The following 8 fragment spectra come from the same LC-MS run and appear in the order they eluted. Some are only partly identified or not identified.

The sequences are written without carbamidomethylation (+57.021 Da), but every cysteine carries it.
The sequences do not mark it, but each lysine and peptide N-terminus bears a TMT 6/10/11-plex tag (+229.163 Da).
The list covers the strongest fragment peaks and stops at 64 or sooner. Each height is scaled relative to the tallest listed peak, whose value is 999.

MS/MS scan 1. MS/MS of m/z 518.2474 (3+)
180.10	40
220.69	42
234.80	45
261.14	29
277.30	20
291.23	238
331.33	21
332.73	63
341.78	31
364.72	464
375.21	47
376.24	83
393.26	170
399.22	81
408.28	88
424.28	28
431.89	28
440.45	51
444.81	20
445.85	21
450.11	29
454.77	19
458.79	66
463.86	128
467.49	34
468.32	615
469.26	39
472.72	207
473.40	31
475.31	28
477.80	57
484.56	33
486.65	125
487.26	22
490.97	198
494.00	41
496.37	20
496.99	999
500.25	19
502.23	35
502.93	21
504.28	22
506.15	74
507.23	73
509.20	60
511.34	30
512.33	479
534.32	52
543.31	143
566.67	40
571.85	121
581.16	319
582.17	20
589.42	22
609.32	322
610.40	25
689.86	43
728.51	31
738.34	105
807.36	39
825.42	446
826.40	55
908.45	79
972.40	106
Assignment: THLM[Oxidation]SESEW[Dioxidation]R
Confidence: strong
Alternative assignments: none
Modified residues: oxidation on M4 and dioxidation on W9; Share of listed intensity explained: 64%; From protein: Cyclin-dependent kinases regulatory subunit 1 (CKS1B, P61024); Residues: 35-44; Order taken from the database: S7-E8
Assigned peaks: 291.23 b3++ | 331.33 b1 | 364.72 b4++ | 375.21 y2-H2O | 376.24 y2-NH3 | 393.26 y2 | 399.22 b5-H2O++ | 408.28 b5++ | 463.86 b6-H2O++ | 468.32 b2 | 469.26 b2 13C | 472.72 b6++ | 486.65 y7++ | 504.28 y3-H2O | 512.33 precursor-H2O+++ | 543.31 y8++ | 571.85 b8-H2O++ | 581.16 b8++ | 609.32 y4 | 610.40 y4 13C | 689.86 b9++ | 728.51 b4 | 738.34 y5 | 807.36 y6-H2O | 825.42 y6 | 826.40 y6 13C | 972.40 y7

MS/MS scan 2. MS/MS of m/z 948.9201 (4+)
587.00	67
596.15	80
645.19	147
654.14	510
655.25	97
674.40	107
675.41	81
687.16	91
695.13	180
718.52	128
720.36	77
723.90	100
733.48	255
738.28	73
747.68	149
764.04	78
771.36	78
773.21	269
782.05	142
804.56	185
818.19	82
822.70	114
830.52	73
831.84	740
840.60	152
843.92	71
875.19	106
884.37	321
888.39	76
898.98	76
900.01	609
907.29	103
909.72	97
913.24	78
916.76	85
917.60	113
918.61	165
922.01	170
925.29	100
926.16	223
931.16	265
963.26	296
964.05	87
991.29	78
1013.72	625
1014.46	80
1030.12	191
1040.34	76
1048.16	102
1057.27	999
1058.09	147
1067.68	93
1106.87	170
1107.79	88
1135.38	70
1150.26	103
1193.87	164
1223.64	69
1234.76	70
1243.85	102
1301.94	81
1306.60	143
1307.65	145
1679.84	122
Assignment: SETSVANGSQSESSVSTPSASFEPNN[Deamidated]TCENSQSR
Confidence: weak
Alternative assignments: SETSVANGSQSESSVSTPSASFEPN[Deamidated]NTCENSQSR (very weak); SETSVAN[Deamidated]GSQSESSVSTPSASFEPNNTCENSQSR (very weak)
Too few site-determining ions to place the modification firmly.
Assigned peaks, taking the likeliest candidate: 720.36 y6 | 733.48 b5 | 804.56 b6 | 884.37 b16++ | 918.61 b7 | 1013.72 y18++ | 1057.27 y19++ | 1234.76 b23-H2O++ | 1243.85 b23++ | 1301.94 y24++ | 1307.65 y11 | 1679.84 b15

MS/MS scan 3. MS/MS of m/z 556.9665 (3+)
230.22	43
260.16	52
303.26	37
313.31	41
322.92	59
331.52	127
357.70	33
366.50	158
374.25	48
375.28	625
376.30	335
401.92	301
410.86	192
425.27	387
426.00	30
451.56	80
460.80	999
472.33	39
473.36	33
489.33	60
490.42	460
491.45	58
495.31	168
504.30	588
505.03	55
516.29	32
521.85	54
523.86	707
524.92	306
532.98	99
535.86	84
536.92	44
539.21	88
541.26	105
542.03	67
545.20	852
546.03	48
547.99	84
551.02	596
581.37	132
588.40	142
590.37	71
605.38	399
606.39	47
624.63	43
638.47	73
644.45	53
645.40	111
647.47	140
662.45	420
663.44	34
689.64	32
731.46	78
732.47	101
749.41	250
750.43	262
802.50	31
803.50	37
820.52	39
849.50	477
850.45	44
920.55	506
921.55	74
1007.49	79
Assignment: YLS[Formyl]EVASGDNK
Confidence: strong
Alternative assignments: none
Modified residues: formylation on S3; Share of listed intensity explained: 66%; From protein: 14-3-3 protein beta/alpha (YWHAB, P31946); Residues: 130-140; Order taken from the database: Y1-E4
Assigned peaks: 303.26 y3++ | 375.28 y5++ | 376.30 y1 | 410.86 y6++ | 425.27 b5++ | 472.33 y2-H2O | 490.42 y2 | 491.45 y2 13C | 495.31 b7-H2O++ | 504.30 b7++ | 523.86 b8-H2O++ | 532.98 b8++ | 551.02 precursor-H2O+++ | 581.37 b9-H2O++ | 588.40 y3-NH3 | 590.37 b9++ | 605.38 y3 | 606.39 y3 13C | 644.45 y4-H2O | 645.40 y4-NH3 | 647.47 b10++ | 662.45 y4 | 663.44 y4 13C | 731.46 y5-H2O | 732.47 b4-H2O | 749.41 y5 | 750.43 b4 | 802.50 y6-H2O | 820.52 y6 | 849.50 b5 | 850.45 b5 13C | 920.55 b6 | 921.55 b6 13C | 1007.49 b7

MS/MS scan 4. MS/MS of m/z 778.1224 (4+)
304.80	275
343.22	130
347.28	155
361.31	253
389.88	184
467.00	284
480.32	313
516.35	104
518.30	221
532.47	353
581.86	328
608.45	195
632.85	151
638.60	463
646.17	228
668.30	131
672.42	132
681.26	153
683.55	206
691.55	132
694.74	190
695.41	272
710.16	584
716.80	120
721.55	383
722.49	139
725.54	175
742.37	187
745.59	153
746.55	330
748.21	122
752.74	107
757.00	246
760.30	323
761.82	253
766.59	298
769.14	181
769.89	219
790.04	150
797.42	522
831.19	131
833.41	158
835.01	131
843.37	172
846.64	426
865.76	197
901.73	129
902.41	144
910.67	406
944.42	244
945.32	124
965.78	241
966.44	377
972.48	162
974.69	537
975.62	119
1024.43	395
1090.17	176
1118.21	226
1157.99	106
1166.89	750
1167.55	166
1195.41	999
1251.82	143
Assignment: IHQIGPGMVQQIQ[Deamidated]SVCMECQGHGER
Confidence: moderate
Alternative assignments: IHQIGPGMVQQ[Deamidated]IQSVCMECQGHGER (very weak); IHQIGPGMVQ[Deamidated]QIQSVCMECQGHGER (very weak)
Too few site-determining ions to place the modification firmly.
From protein: DnaJ homolog subfamily A member 1 (DNAJA1, P31689); Residues: 162-186
Assigned peaks, taking the likeliest candidate: 304.80 b3++ | 343.22 b1 or y3-H2O | 361.31 y3 | 389.88 b5++ | 467.00 b7++ | 480.32 b2 | 532.47 b8++ | 581.86 b9++ | 608.45 b3 | 646.17 b10++ | 683.55 y6 | 710.16 b11++ | 721.55 b4 | 722.49 b4 13C | 725.54 y12++ | 766.59 b12++ | 790.04 y13++ | 797.42 y21+++ | 831.19 b13++ | 835.01 y22+++ | 843.37 y7 | 846.64 y14++ | 865.76 b14-H2O++ | 910.67 y15++ | 972.48 y8 | 974.69 y16++ | 1024.43 y17++ | 1118.21 y19++ | 1166.89 y20++ | 1195.41 y21++ | 1251.82 y22++

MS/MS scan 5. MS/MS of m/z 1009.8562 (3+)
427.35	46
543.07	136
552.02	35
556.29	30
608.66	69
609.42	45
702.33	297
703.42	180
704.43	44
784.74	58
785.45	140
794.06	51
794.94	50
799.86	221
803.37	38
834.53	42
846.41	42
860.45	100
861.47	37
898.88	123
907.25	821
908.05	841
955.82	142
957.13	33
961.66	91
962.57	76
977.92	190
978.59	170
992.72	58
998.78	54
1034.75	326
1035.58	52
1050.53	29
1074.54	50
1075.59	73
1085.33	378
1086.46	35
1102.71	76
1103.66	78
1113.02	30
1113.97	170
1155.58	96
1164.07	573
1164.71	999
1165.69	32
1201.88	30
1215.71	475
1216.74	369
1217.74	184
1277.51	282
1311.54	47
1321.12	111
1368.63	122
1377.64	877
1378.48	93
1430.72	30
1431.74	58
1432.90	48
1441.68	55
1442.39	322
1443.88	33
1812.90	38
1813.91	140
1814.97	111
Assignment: IQIASESSGIPERPCVLTGTPESIEQ
Confidence: strong
Alternative assignments: none
Modified residues: only the fixed ones; Share of listed intensity explained: 35%; From protein: Far upstream element-binding protein 3 (FUBP3, Q96I24); Residues: 111-136; Order taken from the database: I1-G9, P11-E12, P14-V16, P21-Q26
Assigned peaks: 556.29 a3 | 702.33 y6 | 794.06 y14++ | 799.86 b13++ | 803.37 y7 | 860.45 y8 | 861.47 y8 13C | 907.25 y16++ | 961.66 y9 | 977.92 b16++ | 1074.54 y10 | 1075.59 b18-H2O++ | 1102.71 b9 | 1113.02 b19++ | 1155.58 y11-H2O | 1164.07 b20++ | 1215.71 b10 | 1216.74 b10 13C | 1430.72 y13 | 1441.68 b12 | 1812.90 y16

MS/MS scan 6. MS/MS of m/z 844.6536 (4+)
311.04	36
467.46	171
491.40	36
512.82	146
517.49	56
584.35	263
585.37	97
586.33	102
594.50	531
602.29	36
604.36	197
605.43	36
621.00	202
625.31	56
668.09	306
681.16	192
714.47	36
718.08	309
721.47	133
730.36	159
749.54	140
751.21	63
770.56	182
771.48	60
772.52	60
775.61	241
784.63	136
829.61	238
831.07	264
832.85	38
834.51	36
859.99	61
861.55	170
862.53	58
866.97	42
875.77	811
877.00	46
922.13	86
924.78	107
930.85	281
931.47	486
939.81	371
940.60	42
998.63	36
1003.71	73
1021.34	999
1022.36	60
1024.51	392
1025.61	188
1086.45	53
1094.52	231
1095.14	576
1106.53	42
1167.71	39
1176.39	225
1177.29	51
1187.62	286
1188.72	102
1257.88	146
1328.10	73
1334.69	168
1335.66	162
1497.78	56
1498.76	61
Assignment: LSSSPCYYFYQAEDGQHMFLHPVNVR at M+1
Confidence: moderate
Alternative assignments: LSSSPCYYFYQ[Deamidated]AEDGQHMFLHPVNVR (very weak); LSSSPCYYFYQAEDGQ[Deamidated]HMFLHPVNVR (very weak)
The extra dalton could be deamidation or an isotope peak.
From protein: E3 ubiquitin-protein ligase RNF10 (RNF10, Q8N5U6); Residues: 500-525
Assigned peaks, taking the likeliest candidate: 491.40 y8++ | 512.82 b7++ | 584.35 y5 | 585.37 y5 13C | 586.33 b4-H2O | 594.50 b8++ | 604.36 b4 | 605.43 b4 13C | 625.31 y10++ | 668.09 b9++ | 681.16 y17+++ | 718.08 y12++ | 721.47 y6 | 730.36 y18+++ | 749.54 b10++ | 775.61 y13++ | 784.63 y19+++ | 831.07 y14-H2O++ | 834.51 y7 | 861.55 b6 | 862.53 b6 13C | 875.77 y15++ | 924.78 y22+++ | 931.47 b21+++ | 939.81 y16++ | 1021.34 y17++ | 1024.51 b7 | 1025.61 b7 13C | 1094.52 y18++ | 1176.39 y19++ | 1187.62 b8 | 1188.72 b8 13C | 1257.88 y20++ | 1334.69 b9 | 1335.66 b9 13C | 1497.78 b10 | 1498.76 b10 13C

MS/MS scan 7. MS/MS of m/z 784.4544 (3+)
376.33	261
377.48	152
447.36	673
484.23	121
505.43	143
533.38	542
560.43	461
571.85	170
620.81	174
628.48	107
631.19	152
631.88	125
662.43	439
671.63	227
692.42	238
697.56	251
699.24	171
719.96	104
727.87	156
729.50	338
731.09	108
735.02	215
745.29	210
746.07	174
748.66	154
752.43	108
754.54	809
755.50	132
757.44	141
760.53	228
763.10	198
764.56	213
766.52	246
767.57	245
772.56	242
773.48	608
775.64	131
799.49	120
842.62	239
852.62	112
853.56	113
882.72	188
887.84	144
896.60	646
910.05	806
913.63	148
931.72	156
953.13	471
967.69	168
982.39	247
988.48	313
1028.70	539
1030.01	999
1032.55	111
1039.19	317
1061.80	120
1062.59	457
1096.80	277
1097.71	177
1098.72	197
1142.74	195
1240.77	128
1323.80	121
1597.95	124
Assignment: FGVPVIADGGIQ[Deamidated]NVGHIAK
Confidence: strong
Alternative assignments: FGVPVIADGGIQN[Deamidated]VGHIAK (very weak)
Too few site-determining ions to place the modification firmly.
Modified residues: deamidation on Q12; Share of listed intensity explained: 53%; From protein: Inosine-5'-monophosphate dehydrogenase 2 (IMPDH2, P12268); Residues: 357-375; Order taken from the database: F1-V3, P4-V5
Assigned peaks, taking the likeliest candidate: 376.33 y1 | 447.36 y2 | 505.43 a3 | 533.38 b3 | 560.43 y3 | 571.85 b10++ | 628.48 b11++ | 662.43 y11++ | 697.56 y4 | 719.96 y12++ | 729.50 b5 | 754.54 y5 | 799.49 b14++ | 842.62 b6 | 852.62 y15-H2O++ | 853.56 y6 | 896.60 b16++ | 910.05 y16++ | 913.63 b7 | 953.13 b17++ | 967.69 y7 | 988.48 b18++ or y18++ | 1028.70 b8 | 1096.80 y8 | 1097.71 y8 13C | 1142.74 b10 | 1323.80 y11 | 1597.95 b14

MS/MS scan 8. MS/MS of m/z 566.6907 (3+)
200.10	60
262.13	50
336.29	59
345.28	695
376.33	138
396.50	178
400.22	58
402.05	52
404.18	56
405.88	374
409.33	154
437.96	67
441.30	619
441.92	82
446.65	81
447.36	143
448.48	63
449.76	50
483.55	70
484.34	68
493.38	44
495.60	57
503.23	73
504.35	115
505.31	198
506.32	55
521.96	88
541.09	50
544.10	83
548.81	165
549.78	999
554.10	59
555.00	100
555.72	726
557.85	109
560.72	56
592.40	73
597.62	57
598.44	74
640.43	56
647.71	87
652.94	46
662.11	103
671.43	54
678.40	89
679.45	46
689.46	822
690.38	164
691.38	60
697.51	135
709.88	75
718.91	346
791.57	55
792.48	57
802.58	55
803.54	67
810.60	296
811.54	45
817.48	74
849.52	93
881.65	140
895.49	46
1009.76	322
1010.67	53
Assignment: LALLGLAQPSEK
Confidence: very strong
Alternative assignments: none
Modified residues: only the fixed ones; Share of listed intensity explained: 48%; From protein: Cyanocobalamin reductase / alkylcobalamin dealkylase (MMACHC, Q9Y4U1); Residues: 231-242; Order taken from the database: A2-L4, S10-E11
Assigned peaks: 345.28 y4++ | 376.33 y1 | 405.88 b6++ | 409.33 y5++ | 441.30 b7++ | 505.31 y2 or b8++ | 592.40 y3 | 640.43 b4 | 652.94 b11-H2O++ | 662.11 b11++ | 671.43 y4-H2O | 678.40 y11++ | 689.46 y4 | 690.38 y4 13C | 697.51 b5 | 810.60 b6 | 811.54 b6 13C | 817.48 y5 | 881.65 b7 | 1009.76 b8 | 1010.67 b8 13C

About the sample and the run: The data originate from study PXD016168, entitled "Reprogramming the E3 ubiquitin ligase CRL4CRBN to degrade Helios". The biological material was derived from Homo sapiens. The protease here was trypsin. Setup: Orbitrap Fusion Lumos, CID. Fragment masses are of low resolution, good to about 0.5 m/z.